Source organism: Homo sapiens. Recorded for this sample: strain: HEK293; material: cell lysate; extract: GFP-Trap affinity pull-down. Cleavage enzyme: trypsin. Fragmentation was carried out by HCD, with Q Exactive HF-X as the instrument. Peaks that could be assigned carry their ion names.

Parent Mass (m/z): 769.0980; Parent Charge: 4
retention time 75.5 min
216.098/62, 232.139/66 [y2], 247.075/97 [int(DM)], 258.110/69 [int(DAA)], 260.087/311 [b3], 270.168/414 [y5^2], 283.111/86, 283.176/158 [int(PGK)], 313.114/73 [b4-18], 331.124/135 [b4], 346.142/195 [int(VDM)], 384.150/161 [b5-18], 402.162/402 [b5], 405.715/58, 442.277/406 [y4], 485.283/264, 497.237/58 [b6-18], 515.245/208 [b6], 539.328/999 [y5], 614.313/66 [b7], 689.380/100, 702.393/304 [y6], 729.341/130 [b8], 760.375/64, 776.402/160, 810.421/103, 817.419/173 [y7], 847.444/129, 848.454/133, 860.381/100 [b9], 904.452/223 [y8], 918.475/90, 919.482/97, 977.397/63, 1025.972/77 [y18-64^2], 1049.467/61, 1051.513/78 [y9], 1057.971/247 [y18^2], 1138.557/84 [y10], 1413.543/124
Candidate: SGDAAIVDMVPGKPM[Oxidation]C[Cysteinyl]VESFSDYPPLGR (moderate); or SGDAAIVDMVP[Oxidation]GKPMC[Cysteinyl]VESFSDYPPLGR (very low)